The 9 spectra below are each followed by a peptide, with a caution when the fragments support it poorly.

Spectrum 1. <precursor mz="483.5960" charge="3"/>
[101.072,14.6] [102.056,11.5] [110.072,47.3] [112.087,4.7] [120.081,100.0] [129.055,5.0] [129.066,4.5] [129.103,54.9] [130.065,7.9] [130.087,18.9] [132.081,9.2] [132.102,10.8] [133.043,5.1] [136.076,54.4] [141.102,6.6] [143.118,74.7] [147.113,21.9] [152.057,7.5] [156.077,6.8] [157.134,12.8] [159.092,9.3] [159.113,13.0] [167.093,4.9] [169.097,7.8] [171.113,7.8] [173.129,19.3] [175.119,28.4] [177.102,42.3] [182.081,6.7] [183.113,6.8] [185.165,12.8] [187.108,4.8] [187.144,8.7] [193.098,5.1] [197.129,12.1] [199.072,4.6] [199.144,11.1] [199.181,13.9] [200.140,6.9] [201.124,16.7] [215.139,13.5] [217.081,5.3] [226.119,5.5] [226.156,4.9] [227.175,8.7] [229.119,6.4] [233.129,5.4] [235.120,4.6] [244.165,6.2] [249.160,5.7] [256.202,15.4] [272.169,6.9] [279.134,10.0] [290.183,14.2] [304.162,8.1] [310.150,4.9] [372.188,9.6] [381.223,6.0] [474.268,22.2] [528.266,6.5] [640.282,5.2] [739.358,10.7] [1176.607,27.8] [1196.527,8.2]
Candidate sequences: no peptide assigned
Observed mass: 1447.766 Da

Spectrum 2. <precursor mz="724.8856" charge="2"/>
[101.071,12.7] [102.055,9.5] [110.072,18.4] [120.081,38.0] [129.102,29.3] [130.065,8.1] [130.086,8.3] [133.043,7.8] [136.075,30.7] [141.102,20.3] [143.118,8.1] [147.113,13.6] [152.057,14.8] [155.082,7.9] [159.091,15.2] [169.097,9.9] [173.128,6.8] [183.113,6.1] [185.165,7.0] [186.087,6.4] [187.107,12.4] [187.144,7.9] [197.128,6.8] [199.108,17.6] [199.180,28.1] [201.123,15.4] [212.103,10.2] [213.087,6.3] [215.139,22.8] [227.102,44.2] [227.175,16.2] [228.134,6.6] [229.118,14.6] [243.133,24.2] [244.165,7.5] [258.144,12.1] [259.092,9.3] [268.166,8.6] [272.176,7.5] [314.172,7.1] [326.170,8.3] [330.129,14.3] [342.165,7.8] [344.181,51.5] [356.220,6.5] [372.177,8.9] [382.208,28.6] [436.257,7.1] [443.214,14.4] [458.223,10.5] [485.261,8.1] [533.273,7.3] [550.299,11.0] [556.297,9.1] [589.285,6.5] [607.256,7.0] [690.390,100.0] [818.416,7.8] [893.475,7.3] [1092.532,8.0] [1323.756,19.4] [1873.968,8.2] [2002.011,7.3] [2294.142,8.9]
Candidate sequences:
#1 IIEEAPAPGINPEV: probable
Formula: C65H105N15O22
Mass error: +0.5 ppm
Cleavages seen: 6 of 13
Protein match: Methylcrotonoyl-CoA carboxylase subunit alpha, mitochondrial (Mccc1, Q99MR8)
Observed mass: 1447.757 Da
Order not shown by the fragments: P6-I10, P12-V14
Ions assigned:
[101.071,12.7] [unknown] [102.055,9.5] [Imm-E] [110.072,18.4] [unknown] [120.081,38.0] [unknown] [129.102,29.3] [unknown] [130.065,8.1] [unknown] [130.086,8.3] [unknown] [133.043,7.8] [unknown] [136.075,30.7] [unknown] [141.102,20.3] [unknown] [143.118,8.1] [unknown] [147.113,13.6] [unknown] [152.057,14.8] [unknown] [155.082,7.9] [unknown] [159.091,15.2] [unknown] [169.097,9.9] [unknown] [173.128,6.8] [unknown] [183.113,6.1] [unknown] [185.165,7.0] [unknown] [186.087,6.4] [unknown] [187.107,12.4] [unknown] [187.144,7.9] [unknown] [197.128,6.8] [unknown] [199.108,17.6] [unknown] [199.180,28.1] [a2] [201.123,15.4] [unknown] [212.103,10.2] [unknown] [213.087,6.3] [unknown] [215.139,22.8] [unknown] [227.102,44.2] [unknown] [227.175,16.2] [b2] [228.134,6.6] [unknown] [229.118,14.6] [y2-H2O] [243.133,24.2] [unknown] [244.165,7.5] [unknown] [258.144,12.1] [unknown] [259.092,9.3] [unknown] [268.166,8.6] [unknown] [272.176,7.5] [unknown] [314.172,7.1] [unknown] [326.170,8.3] [y3-H2O] [330.129,14.3] [unknown] [342.165,7.8] [unknown] [344.181,51.5] [y3] [356.220,6.5] [b3] [372.177,8.9] [unknown] [382.208,28.6] [unknown] [436.257,7.1] [unknown] [443.214,14.4] [unknown] [458.223,10.5] [y4] [485.261,8.1] [b4] [533.273,7.3] [unknown] [550.299,11.0] [unknown] [556.297,9.1] [b5] [589.285,6.5] [unknown] [607.256,7.0] [unknown] [690.390,100.0] [unknown] [818.416,7.8] [unknown] [893.475,7.3] [y9] [1092.532,8.0] [unknown] [1323.756,19.4] [unknown] [1873.968,8.2] [unknown] [2002.011,7.3] [unknown] [2294.142,8.9] [unknown]

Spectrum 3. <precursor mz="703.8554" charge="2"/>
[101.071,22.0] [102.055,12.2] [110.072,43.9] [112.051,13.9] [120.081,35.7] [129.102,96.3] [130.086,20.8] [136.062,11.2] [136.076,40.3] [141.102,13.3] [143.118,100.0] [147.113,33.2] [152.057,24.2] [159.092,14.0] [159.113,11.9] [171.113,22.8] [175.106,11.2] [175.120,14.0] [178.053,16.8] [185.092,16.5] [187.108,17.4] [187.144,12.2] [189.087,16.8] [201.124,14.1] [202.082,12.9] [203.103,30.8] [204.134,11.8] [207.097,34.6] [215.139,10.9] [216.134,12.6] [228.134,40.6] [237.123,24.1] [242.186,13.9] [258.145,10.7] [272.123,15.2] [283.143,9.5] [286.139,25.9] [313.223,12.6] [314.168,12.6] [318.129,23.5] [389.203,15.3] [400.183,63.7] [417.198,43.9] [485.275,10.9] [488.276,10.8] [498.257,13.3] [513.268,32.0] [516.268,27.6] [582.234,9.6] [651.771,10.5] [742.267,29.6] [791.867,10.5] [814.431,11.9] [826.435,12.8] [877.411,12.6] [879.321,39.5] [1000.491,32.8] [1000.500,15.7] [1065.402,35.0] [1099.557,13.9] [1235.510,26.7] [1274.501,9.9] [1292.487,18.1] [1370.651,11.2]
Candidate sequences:
#1 LKEDTQVADVTTS: likely
Observed mass: 1405.696 Da
Ions assigned:
[101.071,22.0] [Imm-Q] [102.055,12.2] [Imm-E] [110.072,43.9] [unknown] [112.051,13.9] [unknown] [120.081,35.7] [unknown] [129.102,96.3] [unknown] [130.086,20.8] [unknown] [136.062,11.2] [unknown] [136.076,40.3] [unknown] [141.102,13.3] [unknown] [143.118,100.0] [unknown] [147.113,33.2] [unknown] [152.057,24.2] [unknown] [159.092,14.0] [unknown] [159.113,11.9] [unknown] [171.113,22.8] [unknown] [175.106,11.2] [unknown] [175.120,14.0] [unknown] [178.053,16.8] [unknown] [185.092,16.5] [unknown] [187.108,17.4] [unknown] [187.144,12.2] [unknown] [189.087,16.8] [y2-H2O] [201.124,14.1] [unknown] [202.082,12.9] [unknown] [203.103,30.8] [unknown] [204.134,11.8] [unknown] [207.097,34.6] [y2] [215.139,10.9] [unknown] [216.134,12.6] [unknown] [228.134,40.6] [unknown] [237.123,24.1] [unknown] [242.186,13.9] [b2] [258.145,10.7] [unknown] [272.123,15.2] [unknown] [283.143,9.5] [unknown] [286.139,25.9] [unknown] [313.223,12.6] [unknown] [314.168,12.6] [unknown] [318.129,23.5] [unknown] [389.203,15.3] [y4-H2O] [400.183,63.7] [unknown] [417.198,43.9] [unknown] [485.275,10.9] [unknown] [488.276,10.8] [unknown] [498.257,13.3] [unknown] [513.268,32.0] [unknown] [516.268,27.6] [unknown] [582.234,9.6] [unknown] [651.771,10.5] [unknown] [742.267,29.6] [unknown] [791.867,10.5] [unknown] [814.431,11.9] [b7] [826.435,12.8] [unknown] [877.411,12.6] [unknown] [879.321,39.5] [unknown] [1000.491,32.8] [b9] [1000.500,15.7] [unknown] [1065.402,35.0] [unknown] [1099.557,13.9] [b10] [1235.510,26.7] [unknown] [1274.501,9.9] [unknown] [1292.487,18.1] [unknown] [1370.651,11.2] [unknown]

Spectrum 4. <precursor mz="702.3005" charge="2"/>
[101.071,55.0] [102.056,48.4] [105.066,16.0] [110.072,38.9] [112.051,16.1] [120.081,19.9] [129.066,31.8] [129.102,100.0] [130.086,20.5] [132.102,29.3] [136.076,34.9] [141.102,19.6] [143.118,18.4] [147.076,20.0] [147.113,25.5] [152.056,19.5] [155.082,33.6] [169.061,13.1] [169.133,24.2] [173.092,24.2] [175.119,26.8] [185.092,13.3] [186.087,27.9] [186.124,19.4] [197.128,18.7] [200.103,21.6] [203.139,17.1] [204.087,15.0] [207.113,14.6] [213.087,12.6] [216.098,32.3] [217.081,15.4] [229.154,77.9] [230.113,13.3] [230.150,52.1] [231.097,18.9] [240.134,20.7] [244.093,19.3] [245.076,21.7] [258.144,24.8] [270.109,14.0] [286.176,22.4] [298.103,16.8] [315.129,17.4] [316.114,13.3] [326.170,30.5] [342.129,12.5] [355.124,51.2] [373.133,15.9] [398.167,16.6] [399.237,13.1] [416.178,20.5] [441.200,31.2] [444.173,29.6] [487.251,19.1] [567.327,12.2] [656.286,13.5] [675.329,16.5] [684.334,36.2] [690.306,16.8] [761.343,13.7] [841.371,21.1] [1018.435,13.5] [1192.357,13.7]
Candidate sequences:
#1 EDAGAPVEDSQGQT: likely
Observed mass: 1402.586 Da
Ions assigned:
[101.071,55.0] [Imm-Q] [102.056,48.4] [a1] [105.066,16.0] [unknown] [110.072,38.9] [unknown] [112.051,16.1] [unknown] [120.081,19.9] [unknown] [129.066,31.8] [unknown] [129.102,100.0] [unknown] [130.086,20.5] [unknown] [132.102,29.3] [unknown] [136.076,34.9] [unknown] [141.102,19.6] [unknown] [143.118,18.4] [unknown] [147.076,20.0] [unknown] [147.113,25.5] [unknown] [152.056,19.5] [unknown] [155.082,33.6] [unknown] [169.061,13.1] [unknown] [169.133,24.2] [unknown] [173.092,24.2] [unknown] [175.119,26.8] [unknown] [185.092,13.3] [unknown] [186.087,27.9] [unknown] [186.124,19.4] [unknown] [197.128,18.7] [unknown] [200.103,21.6] [unknown] [203.139,17.1] [unknown] [204.087,15.0] [unknown] [207.113,14.6] [unknown] [213.087,12.6] [unknown] [216.098,32.3] [unknown] [217.081,15.4] [a2] [229.154,77.9] [unknown] [230.113,13.3] [y2-H2O] [230.150,52.1] [unknown] [231.097,18.9] [y2-NH3] [240.134,20.7] [unknown] [244.093,19.3] [unknown] [245.076,21.7] [b2] [258.144,24.8] [unknown] [270.109,14.0] [unknown] [286.176,22.4] [unknown] [298.103,16.8] [b3-H2O] [315.129,17.4] [unknown] [316.114,13.3] [b3] [326.170,30.5] [unknown] [342.129,12.5] [unknown] [355.124,51.2] [b4-H2O] [373.133,15.9] [b4] [398.167,16.6] [unknown] [399.237,13.1] [unknown] [416.178,20.5] [y4-NH3] [441.200,31.2] [unknown] [444.173,29.6] [b5] [487.251,19.1] [unknown] [567.327,12.2] [unknown] [656.286,13.5] [unknown] [675.329,16.5] [unknown] [684.334,36.2] [unknown] [690.306,16.8] [unknown] [761.343,13.7] [unknown] [841.371,21.1] [unknown] [1018.435,13.5] [unknown] [1192.357,13.7] [unknown]

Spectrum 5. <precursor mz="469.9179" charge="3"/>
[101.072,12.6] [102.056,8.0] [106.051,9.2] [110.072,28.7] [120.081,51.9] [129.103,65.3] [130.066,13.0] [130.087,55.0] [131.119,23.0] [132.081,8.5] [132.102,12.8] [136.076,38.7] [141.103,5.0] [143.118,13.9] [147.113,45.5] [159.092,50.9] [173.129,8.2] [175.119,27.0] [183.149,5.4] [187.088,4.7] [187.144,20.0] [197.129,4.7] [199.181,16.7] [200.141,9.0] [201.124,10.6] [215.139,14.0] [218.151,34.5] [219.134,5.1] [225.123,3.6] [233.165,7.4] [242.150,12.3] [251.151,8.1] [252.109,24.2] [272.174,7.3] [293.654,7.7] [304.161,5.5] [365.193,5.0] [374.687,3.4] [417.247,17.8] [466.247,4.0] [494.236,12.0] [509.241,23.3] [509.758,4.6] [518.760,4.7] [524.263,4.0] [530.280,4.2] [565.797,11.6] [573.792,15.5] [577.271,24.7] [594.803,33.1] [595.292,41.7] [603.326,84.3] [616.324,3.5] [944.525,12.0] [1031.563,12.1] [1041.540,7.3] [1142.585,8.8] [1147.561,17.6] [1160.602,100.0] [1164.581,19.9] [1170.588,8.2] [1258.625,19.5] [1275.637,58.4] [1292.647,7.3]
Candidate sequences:
#1 (cam)-GHLETPIWIER: unlikely
#2 GH(cam)LETPIWIER: unlikely
Same sequence; the site is what is uncertain.
Observed mass: 1406.732 Da
Ions assigned, assuming the first:
[101.072,12.6] [unknown] [102.056,8.0] [Imm-E] [106.051,9.2] [unknown] [110.072,28.7] [Imm-H] [120.081,51.9] [unknown] [129.103,65.3] [unknown] [130.066,13.0] [unknown] [130.087,55.0] [unknown] [131.119,23.0] [unknown] [132.081,8.5] [unknown] [132.102,12.8] [unknown] [136.076,38.7] [unknown] [141.103,5.0] [unknown] [143.118,13.9] [unknown] [147.113,45.5] [unknown] [159.092,50.9] [Imm-W] [173.129,8.2] [unknown] [175.119,27.0] [y1] [183.149,5.4] [unknown] [187.088,4.7] [unknown] [187.144,20.0] [unknown] [197.129,4.7] [unknown] [199.181,16.7] [unknown] [200.141,9.0] [unknown] [201.124,10.6] [unknown] [215.139,14.0] [unknown] [218.151,34.5] [unknown] [219.134,5.1] [unknown] [225.123,3.6] [unknown] [233.165,7.4] [unknown] [242.150,12.3] [unknown] [251.151,8.1] [unknown] [252.109,24.2] [b2] [272.174,7.3] [unknown] [293.654,7.7] [y4-NH3++] [304.161,5.5] [y2] [365.193,5.0] [b3] [374.687,3.4] [unknown] [417.247,17.8] [y3] [466.247,4.0] [unknown] [494.236,12.0] [b4] [509.241,23.3] [unknown] [509.758,4.6] [unknown] [518.760,4.7] [unknown] [524.263,4.0] [unknown] [530.280,4.2] [unknown] [565.797,11.6] [unknown] [573.792,15.5] [unknown] [577.271,24.7] [b5-H2O] [594.803,33.1] [unknown] [595.292,41.7] [b5] [603.326,84.3] [y4] [616.324,3.5] [unknown] [944.525,12.0] [unknown] [1031.563,12.1] [unknown] [1041.540,7.3] [unknown] [1142.585,8.8] [unknown] [1147.561,17.6] [unknown] [1160.602,100.0] [unknown] [1164.581,19.9] [unknown] [1170.588,8.2] [unknown] [1258.625,19.5] [unknown] [1275.637,58.4] [unknown] [1292.647,7.3] [unknown]

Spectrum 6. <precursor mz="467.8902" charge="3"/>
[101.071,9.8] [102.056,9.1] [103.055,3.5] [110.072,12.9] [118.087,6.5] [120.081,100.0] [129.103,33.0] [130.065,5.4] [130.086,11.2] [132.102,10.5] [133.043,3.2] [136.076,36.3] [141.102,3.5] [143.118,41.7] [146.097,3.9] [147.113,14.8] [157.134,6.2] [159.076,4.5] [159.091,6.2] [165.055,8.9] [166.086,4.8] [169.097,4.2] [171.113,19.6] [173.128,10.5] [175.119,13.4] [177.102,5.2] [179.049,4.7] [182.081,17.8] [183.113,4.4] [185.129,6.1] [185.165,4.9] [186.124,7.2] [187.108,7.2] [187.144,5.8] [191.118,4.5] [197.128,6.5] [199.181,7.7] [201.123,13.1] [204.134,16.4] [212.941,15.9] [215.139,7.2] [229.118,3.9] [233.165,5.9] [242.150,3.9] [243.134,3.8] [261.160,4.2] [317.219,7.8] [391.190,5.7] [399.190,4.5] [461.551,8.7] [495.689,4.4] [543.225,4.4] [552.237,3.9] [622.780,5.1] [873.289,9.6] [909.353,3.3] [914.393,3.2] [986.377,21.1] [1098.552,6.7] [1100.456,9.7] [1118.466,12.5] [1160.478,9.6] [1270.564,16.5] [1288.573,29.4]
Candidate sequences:
#1 LGIFGDTEDVLGK and a calcium ion in place of two protons (+37.947 Da), position not fixed by the fragments: probable
Protein match: Sarcoplasmic/endoplasmic reticulum calcium ATPase 3 (Atp2a3, Q64518)
Observed mass: 1400.649 Da
Ions assigned:
[101.071,9.8] [unknown] [102.056,9.1] [Imm-E] [103.055,3.5] [unknown] [110.072,12.9] [unknown] [118.087,6.5] [unknown] [120.081,100.0] [Imm-F] [129.103,33.0] [y1-H2O] [130.065,5.4] [unknown] [130.086,11.2] [y1-NH3] [132.102,10.5] [unknown] [133.043,3.2] [unknown] [136.076,36.3] [unknown] [141.102,3.5] [unknown] [143.118,41.7] [a2] [146.097,3.9] [unknown] [147.113,14.8] [y1] [157.134,6.2] [unknown] [159.076,4.5] [unknown] [159.091,6.2] [unknown] [165.055,8.9] [unknown] [166.086,4.8] [unknown] [169.097,4.2] [unknown] [171.113,19.6] [b2] [173.128,10.5] [unknown] [175.119,13.4] [unknown] [177.102,5.2] [unknown] [179.049,4.7] [unknown] [182.081,17.8] [unknown] [183.113,4.4] [unknown] [185.129,6.1] [unknown] [185.165,4.9] [unknown] [186.124,7.2] [y2-H2O] [187.108,7.2] [y2-NH3] [187.144,5.8] [unknown] [191.118,4.5] [unknown] [197.128,6.5] [unknown] [199.181,7.7] [unknown] [201.123,13.1] [unknown] [204.134,16.4] [y2] [212.941,15.9] [unknown] [215.139,7.2] [unknown] [229.118,3.9] [unknown] [233.165,5.9] [int(IF-CO)] [242.150,3.9] [unknown] [243.134,3.8] [unknown] [261.160,4.2] [int(IF)] [317.219,7.8] [y3] [391.190,5.7] [unknown] [399.190,4.5] [unknown] [461.551,8.7] [unknown] [495.689,4.4] [unknown] [543.225,4.4] [unknown] [552.237,3.9] [unknown] [622.780,5.1] [unknown] [873.289,9.6] [unknown] [909.353,3.3] [unknown] [914.393,3.2] [unknown] [986.377,21.1] [b9] [1098.552,6.7] [unknown] [1100.456,9.7] [y10-H2O] [1118.466,12.5] [y10] [1160.478,9.6] [unknown] [1270.564,16.5] [y12-H2O] [1288.573,29.4] [y12]

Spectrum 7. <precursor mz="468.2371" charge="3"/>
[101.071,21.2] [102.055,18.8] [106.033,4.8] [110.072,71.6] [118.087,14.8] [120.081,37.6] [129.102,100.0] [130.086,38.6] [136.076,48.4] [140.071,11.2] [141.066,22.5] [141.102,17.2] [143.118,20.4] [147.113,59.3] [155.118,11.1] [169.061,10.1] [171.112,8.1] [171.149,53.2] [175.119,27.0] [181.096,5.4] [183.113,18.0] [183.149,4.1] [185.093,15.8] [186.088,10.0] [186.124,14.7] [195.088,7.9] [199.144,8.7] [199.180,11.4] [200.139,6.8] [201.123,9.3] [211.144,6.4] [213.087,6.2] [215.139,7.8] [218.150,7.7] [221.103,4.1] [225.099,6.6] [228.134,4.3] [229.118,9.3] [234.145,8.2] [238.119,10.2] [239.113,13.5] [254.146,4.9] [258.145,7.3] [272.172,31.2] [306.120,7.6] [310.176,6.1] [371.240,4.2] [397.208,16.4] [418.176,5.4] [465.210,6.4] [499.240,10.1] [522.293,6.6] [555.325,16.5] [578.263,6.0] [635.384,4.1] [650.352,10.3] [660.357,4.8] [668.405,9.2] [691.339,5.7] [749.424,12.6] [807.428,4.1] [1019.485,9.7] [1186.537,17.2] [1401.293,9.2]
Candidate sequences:
#1 VVQGHQ(deam)QLDSYK: unlikely
#2 VVQGHQQ(deam)LDSYK: unlikely
#3 VVQ(deam)GHQQLDSYK: unlikely
Same sequence; the site is what is uncertain.
Observed mass: 1401.689 Da
Ions assigned, assuming the first:
[101.071,21.2] [Imm-Q] [102.055,18.8] [unknown] [106.033,4.8] [unknown] [110.072,71.6] [Imm-H] [118.087,14.8] [unknown] [120.081,37.6] [unknown] [129.102,100.0] [y1-H2O] [130.086,38.6] [y1-NH3] [136.076,48.4] [Imm-Y] [140.071,11.2] [unknown] [141.066,22.5] [unknown] [141.102,17.2] [unknown] [143.118,20.4] [unknown] [147.113,59.3] [y1] [155.118,11.1] [unknown] [169.061,10.1] [unknown] [171.112,8.1] [unknown] [171.149,53.2] [a2] [175.119,27.0] [unknown] [181.096,5.4] [unknown] [183.113,18.0] [unknown] [183.149,4.1] [unknown] [185.093,15.8] [unknown] [186.088,10.0] [unknown] [186.124,14.7] [unknown] [195.088,7.9] [unknown] [199.144,8.7] [b2] [199.180,11.4] [unknown] [200.139,6.8] [unknown] [201.123,9.3] [unknown] [211.144,6.4] [unknown] [213.087,6.2] [unknown] [215.139,7.8] [unknown] [218.150,7.7] [unknown] [221.103,4.1] [unknown] [225.099,6.6] [unknown] [228.134,4.3] [unknown] [229.118,9.3] [unknown] [234.145,8.2] [unknown] [238.119,10.2] [unknown] [239.113,13.5] [unknown] [254.146,4.9] [unknown] [258.145,7.3] [unknown] [272.172,31.2] [unknown] [306.120,7.6] [unknown] [310.176,6.1] [y2] [371.240,4.2] [unknown] [397.208,16.4] [y3] [418.176,5.4] [unknown] [465.210,6.4] [unknown] [499.240,10.1] [unknown] [522.293,6.6] [unknown] [555.325,16.5] [unknown] [578.263,6.0] [unknown] [635.384,4.1] [unknown] [650.352,10.3] [unknown] [660.357,4.8] [unknown] [668.405,9.2] [unknown] [691.339,5.7] [unknown] [749.424,12.6] [unknown] [807.428,4.1] [unknown] [1019.485,9.7] [y8] [1186.537,17.2] [unknown] [1401.293,9.2] [unknown]

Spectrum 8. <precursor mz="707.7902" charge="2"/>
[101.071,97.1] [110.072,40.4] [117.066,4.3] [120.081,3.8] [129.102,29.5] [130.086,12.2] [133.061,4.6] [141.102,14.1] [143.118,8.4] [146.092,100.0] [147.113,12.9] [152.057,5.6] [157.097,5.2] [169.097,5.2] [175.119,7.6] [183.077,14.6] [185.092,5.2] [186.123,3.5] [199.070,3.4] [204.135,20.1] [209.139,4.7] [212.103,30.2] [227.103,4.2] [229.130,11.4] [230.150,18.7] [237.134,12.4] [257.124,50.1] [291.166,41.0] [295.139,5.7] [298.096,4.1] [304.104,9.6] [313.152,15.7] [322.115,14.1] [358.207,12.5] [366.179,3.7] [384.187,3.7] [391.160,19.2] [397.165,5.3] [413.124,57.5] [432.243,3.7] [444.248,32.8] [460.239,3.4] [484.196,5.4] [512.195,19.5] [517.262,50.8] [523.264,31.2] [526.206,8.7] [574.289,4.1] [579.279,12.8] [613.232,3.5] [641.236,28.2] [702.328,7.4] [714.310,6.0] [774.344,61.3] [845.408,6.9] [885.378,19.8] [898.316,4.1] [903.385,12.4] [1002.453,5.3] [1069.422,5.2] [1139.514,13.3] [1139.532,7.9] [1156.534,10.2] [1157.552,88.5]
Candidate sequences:
#1 DC(cam)HVEPC(cam)PE(cam)SK: unlikely
Observed mass: 1413.566 Da
Ions assigned:
[101.071,97.1] [unknown] [110.072,40.4] [Imm-H] [117.066,4.3] [unknown] [120.081,3.8] [unknown] [129.102,29.5] [y1-H2O] [130.086,12.2] [y1-NH3] [133.061,4.6] [unknown] [141.102,14.1] [unknown] [143.118,8.4] [unknown] [146.092,100.0] [unknown] [147.113,12.9] [y1] [152.057,5.6] [unknown] [157.097,5.2] [unknown] [169.097,5.2] [unknown] [175.119,7.6] [unknown] [183.077,14.6] [unknown] [185.092,5.2] [unknown] [186.123,3.5] [unknown] [199.070,3.4] [unknown] [204.135,20.1] [unknown] [209.139,4.7] [unknown] [212.103,30.2] [unknown] [227.103,4.2] [unknown] [229.130,11.4] [unknown] [230.150,18.7] [unknown] [237.134,12.4] [unknown] [257.124,50.1] [unknown] [291.166,41.0] [unknown] [295.139,5.7] [unknown] [298.096,4.1] [unknown] [304.104,9.6] [unknown] [313.152,15.7] [unknown] [322.115,14.1] [unknown] [358.207,12.5] [unknown] [366.179,3.7] [int(HVE)] [384.187,3.7] [unknown] [391.160,19.2] [unknown] [397.165,5.3] [int(C(cam)HV)] [413.124,57.5] [b3] [432.243,3.7] [unknown] [444.248,32.8] [unknown] [460.239,3.4] [unknown] [484.196,5.4] [a4] [512.195,19.5] [b4] [517.262,50.8] [y4] [523.264,31.2] [unknown] [526.206,8.7] [int(C(cam)HVE)] [574.289,4.1] [unknown] [579.279,12.8] [unknown] [613.232,3.5] [unknown] [641.236,28.2] [b5] [702.328,7.4] [unknown] [714.310,6.0] [unknown] [774.344,61.3] [y6] [845.408,6.9] [unknown] [885.378,19.8] [y7-H2O] [898.316,4.1] [b7] [903.385,12.4] [y7] [1002.453,5.3] [y8] [1069.422,5.2] [unknown] [1139.514,13.3] [y9] [1139.532,7.9] [unknown] [1156.534,10.2] [unknown] [1157.552,88.5] [unknown]

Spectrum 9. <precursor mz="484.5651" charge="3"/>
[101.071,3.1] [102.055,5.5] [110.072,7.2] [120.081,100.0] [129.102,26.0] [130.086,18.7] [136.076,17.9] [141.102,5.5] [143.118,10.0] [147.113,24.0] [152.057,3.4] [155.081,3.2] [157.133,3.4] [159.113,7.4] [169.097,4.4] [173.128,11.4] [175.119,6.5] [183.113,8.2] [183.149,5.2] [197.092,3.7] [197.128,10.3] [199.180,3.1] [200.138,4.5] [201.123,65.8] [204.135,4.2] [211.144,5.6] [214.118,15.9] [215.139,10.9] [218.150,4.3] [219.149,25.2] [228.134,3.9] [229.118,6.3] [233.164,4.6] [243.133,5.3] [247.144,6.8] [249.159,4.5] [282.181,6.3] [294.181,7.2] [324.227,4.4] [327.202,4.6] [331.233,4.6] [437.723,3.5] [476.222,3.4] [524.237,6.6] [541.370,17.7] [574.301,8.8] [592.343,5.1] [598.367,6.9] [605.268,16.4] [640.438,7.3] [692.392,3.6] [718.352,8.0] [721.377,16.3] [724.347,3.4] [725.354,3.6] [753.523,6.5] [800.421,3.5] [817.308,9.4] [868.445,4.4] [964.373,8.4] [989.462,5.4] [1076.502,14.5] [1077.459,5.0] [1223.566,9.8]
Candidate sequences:
#1 DLFSDGH(cam)SEFLK: possible
#2 DLFSDGHSE(cam)FLK: unlikely
Same sequence; the site is what is uncertain.
Observed mass: 1450.673 Da
Ions assigned, assuming the first:
[101.071,3.1] [unknown] [102.055,5.5] [Imm-E] [110.072,7.2] [Imm-H] [120.081,100.0] [Imm-F] [129.102,26.0] [y1-H2O] [130.086,18.7] [y1-NH3] [136.076,17.9] [unknown] [141.102,5.5] [unknown] [143.118,10.0] [unknown] [147.113,24.0] [y1] [152.057,3.4] [unknown] [155.081,3.2] [unknown] [157.133,3.4] [unknown] [159.113,7.4] [unknown] [169.097,4.4] [unknown] [173.128,11.4] [unknown] [175.119,6.5] [unknown] [183.113,8.2] [unknown] [183.149,5.2] [unknown] [197.092,3.7] [unknown] [197.128,10.3] [unknown] [199.180,3.1] [unknown] [200.138,4.5] [unknown] [201.123,65.8] [a2] [204.135,4.2] [y3++] [211.144,5.6] [unknown] [214.118,15.9] [unknown] [215.139,10.9] [unknown] [218.150,4.3] [unknown] [219.149,25.2] [unknown] [228.134,3.9] [unknown] [229.118,6.3] [b2] [233.164,4.6] [unknown] [243.133,5.3] [unknown] [247.144,6.8] [unknown] [249.159,4.5] [unknown] [282.181,6.3] [unknown] [294.181,7.2] [unknown] [324.227,4.4] [unknown] [327.202,4.6] [unknown] [331.233,4.6] [unknown] [437.723,3.5] [y7++] [476.222,3.4] [unknown] [524.237,6.6] [unknown] [541.370,17.7] [unknown] [574.301,8.8] [unknown] [592.343,5.1] [unknown] [598.367,6.9] [unknown] [605.268,16.4] [unknown] [640.438,7.3] [unknown] [692.392,3.6] [unknown] [718.352,8.0] [unknown] [721.377,16.3] [unknown] [724.347,3.4] [unknown] [725.354,3.6] [unknown] [753.523,6.5] [unknown] [800.421,3.5] [unknown] [817.308,9.4] [unknown] [868.445,4.4] [unknown] [964.373,8.4] [unknown] [989.462,5.4] [y8] [1076.502,14.5] [y9] [1077.459,5.0] [unknown] [1223.566,9.8] [y10]

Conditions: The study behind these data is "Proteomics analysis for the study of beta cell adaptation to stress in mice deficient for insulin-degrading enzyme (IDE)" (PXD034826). The origin of the sample is Mus musculus. The proteins had been digested by trypsin. The measurements were made on timsTOF. Fragments with a clear isotope pattern were recalculated as singly charged ions.